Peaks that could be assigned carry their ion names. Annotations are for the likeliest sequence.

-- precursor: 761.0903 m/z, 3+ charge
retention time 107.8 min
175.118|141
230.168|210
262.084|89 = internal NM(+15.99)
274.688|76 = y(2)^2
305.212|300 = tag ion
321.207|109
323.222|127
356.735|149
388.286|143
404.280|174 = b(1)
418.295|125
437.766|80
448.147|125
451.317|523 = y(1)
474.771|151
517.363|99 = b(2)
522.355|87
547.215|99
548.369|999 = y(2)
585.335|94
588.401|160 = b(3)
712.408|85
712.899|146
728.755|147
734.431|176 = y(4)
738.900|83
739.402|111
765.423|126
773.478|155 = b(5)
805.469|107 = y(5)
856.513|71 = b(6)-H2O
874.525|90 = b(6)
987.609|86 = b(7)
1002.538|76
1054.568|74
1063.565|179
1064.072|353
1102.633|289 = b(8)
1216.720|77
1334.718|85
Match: (+304.21)-VLAGQTLDINM(+15.99)AGEPK(+304.21) (99%)
Modified residues: a TMTpro tag on the N-terminus, oxidation on M11 and a TMTpro tag on K16
Formula: C87[13C]14H171N21[15N]4O31S
Cleavages seen: 11 of 15
Neutral mass: 2280.249 Da

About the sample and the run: Sample conditions: fraction: 7. Protein digestion was performed with trypsin. Dissociation method: HCD.